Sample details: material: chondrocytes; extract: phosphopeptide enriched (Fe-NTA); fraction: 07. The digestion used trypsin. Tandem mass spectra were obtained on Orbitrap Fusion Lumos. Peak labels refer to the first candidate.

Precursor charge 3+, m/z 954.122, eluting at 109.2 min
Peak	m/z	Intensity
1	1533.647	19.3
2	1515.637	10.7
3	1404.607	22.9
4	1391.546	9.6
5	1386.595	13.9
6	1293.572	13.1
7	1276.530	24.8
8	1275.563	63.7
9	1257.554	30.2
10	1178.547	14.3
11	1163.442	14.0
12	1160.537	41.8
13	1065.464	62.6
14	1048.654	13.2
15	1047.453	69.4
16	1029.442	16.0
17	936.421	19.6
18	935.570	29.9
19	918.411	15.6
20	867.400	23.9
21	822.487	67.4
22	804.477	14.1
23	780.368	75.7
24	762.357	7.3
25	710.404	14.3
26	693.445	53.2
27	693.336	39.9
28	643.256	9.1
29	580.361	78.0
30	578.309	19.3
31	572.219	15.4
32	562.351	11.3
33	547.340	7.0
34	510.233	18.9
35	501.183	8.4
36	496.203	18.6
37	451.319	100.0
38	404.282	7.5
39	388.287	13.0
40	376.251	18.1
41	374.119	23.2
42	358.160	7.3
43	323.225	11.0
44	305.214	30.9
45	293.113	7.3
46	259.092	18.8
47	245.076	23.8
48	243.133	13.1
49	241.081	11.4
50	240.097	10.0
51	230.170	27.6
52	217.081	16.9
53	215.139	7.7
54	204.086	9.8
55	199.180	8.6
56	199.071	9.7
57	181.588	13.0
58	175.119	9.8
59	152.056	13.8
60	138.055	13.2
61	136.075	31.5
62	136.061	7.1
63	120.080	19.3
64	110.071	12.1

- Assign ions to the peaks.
  451.32 is y1, 580.36 is y2, 780.37 is b5, 822.49 is y4, 1065.46 is b8-H3PO4, 693.45 is y3, 693.34 is b4, 136.08 is Imm-Y, 305.21 is whole tag, 935.57 is y5, 1276.53 is b9, 867.40 is b6, 245.08 is int(DE), 374.12 is int(DEE), 936.42 is b7-H3PO4, 578.31 is b3, 259.09 is int(EE), 376.25 is b1, 217.08 is int(DE-CO), 1178.55 is b9-H3PO4, 804.48 is y4-H2O, 1163.44 is b8, 1048.65 is y6, 1293.57 is b10-H3PO4, 243.13 is int(EL), 241.08 is int(EE-H2O), 562.35 is y2-H2O, 1391.55 is b10, 215.14 is int(EL-CO), 358.16 is int(ELD), 293.11 is int(EY), 762.36 is b5-H2O

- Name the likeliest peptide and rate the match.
  (tmtpro)-ASDDSSS(ph)ELDEEYLIELEK(tmtpro)
Chance of being right: 95%

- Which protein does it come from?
  Tetratricopeptide repeat protein 1 (Ttc1, Q91Z38), residues 84 to 102.

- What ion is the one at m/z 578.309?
  m/z 578.309: b3, the first 3 residues (ASD), charge 1+.

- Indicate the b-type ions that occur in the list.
  b1, b3, b4, b5, b6, b8, b9 and b10.

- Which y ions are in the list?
  y1, y2, y3, y4, y5 and y6.